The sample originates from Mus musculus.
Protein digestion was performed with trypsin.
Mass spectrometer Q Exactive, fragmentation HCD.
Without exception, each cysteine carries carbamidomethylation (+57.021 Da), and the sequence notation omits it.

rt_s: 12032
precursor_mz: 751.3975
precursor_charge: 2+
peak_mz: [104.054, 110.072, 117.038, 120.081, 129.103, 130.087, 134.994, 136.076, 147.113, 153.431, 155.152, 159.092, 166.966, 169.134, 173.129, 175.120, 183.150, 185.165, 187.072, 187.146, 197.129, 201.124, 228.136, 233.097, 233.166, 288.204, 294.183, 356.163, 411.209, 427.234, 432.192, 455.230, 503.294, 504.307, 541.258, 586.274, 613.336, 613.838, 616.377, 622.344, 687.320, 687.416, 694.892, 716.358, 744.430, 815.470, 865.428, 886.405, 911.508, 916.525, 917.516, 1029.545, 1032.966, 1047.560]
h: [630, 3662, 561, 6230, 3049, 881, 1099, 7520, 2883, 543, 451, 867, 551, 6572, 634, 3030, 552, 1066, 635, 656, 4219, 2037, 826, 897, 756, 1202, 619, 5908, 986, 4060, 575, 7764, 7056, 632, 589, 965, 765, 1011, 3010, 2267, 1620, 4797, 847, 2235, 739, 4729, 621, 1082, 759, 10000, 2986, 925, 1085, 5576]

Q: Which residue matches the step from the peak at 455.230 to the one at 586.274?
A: Observed difference: 131.044. Matching residue: methionine (M). Residue mass: 131.040.

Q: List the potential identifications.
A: (-17.03)-QFPVMTQAISQIR
Conf.: high

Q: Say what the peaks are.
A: 104.054 imm M, 120.081 imm F, 169.134 internal PV-CO, 173.129 internal IS-CO, 175.120 y1, 197.129 internal PV, 201.124 internal IS, 233.097 internal MT, 288.204 y2, 356.163 b3, 427.234 a4, 432.192 internal MTQA, 455.230 b4, 503.294 y4, 586.274 b5, 613.336 y11-H2O++, 613.838 y11-NH3++, 616.377 y5, 622.344 y11++, 687.320 b6, 687.416 y6, 815.470 y7, 886.405 b8, 916.525 y8, 1029.545 y9-H2O, 1047.560 y9

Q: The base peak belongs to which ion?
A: m/z: 916.525 | Ion: y8 | Description: the last 8 residues (TQAISQIR), charge 1+